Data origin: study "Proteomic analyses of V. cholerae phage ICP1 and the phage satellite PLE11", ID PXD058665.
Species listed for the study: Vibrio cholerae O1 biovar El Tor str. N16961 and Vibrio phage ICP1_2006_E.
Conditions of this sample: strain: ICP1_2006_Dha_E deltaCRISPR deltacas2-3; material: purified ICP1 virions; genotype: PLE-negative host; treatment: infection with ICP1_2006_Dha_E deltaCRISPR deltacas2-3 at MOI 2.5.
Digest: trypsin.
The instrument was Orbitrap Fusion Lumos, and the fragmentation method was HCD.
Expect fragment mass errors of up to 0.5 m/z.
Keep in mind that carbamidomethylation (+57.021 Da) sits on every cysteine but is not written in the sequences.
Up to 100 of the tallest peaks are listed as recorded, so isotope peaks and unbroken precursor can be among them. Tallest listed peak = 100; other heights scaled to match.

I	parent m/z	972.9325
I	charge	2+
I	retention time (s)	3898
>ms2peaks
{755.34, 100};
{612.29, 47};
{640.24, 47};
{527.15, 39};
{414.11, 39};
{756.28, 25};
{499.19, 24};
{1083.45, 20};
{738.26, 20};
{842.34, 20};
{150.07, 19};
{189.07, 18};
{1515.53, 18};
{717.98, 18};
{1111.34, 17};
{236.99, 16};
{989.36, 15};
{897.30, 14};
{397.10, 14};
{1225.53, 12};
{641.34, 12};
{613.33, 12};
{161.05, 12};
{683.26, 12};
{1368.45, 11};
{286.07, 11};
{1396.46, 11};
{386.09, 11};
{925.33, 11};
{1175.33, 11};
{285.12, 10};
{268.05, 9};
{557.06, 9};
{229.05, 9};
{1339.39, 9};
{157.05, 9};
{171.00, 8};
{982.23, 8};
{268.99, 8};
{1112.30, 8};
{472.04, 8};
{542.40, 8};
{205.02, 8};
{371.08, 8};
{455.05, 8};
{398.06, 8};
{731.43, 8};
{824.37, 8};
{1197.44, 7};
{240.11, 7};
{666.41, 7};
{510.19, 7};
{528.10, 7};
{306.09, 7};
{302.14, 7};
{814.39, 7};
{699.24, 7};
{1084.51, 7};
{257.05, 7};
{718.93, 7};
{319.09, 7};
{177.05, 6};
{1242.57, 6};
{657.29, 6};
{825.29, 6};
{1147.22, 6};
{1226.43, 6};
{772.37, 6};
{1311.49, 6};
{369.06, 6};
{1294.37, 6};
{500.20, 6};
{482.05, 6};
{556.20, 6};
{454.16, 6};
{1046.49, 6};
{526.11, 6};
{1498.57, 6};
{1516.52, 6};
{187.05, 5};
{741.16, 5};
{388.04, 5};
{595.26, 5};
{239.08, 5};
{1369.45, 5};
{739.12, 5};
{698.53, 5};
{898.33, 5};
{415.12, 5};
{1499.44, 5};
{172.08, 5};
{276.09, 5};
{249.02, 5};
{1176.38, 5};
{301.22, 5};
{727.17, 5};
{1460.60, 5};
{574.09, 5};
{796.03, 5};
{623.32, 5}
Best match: RQEIIDSM(ox)GENNGFTSM
Conf.: 0.99
Other candidates: nothing close
Theoretical neutral mass: 1943.8353 Da; Mass error: +7.8 ppm; Bonds covered: 12 of 16; Source protein: Putative major head protein (ORF122, F1D1E5); Peptide ends: one end was not made by the enzyme
Fragment assignments: 150.07 (y1), 236.99 (y2), 257.05 (a2), 268.05 (b2-NH3), 285.12 (b2), 386.09 (a3), 397.10 (b3-NH3), 414.11 (b3), 415.12 (b3 isotope), 499.19 (a4), 510.19 (b4-NH3), 527.15 (b4), 528.10 (b4 isotope), 612.29 (a5), 623.32 (b5-NH3), 640.24 (b5), 641.34 (b5 isotope), 738.26 (b6-NH3), 739.12 (b6-NH3 isotope), 755.34 (b6), 756.28 (b6 isotope), 814.39 (a7), 824.37 (b7-H2O), 842.34 (b7), 989.36 (b8), 1046.49 (b9), 1175.33 (b10), 1176.38 (b10 isotope), 1460.60 (b13)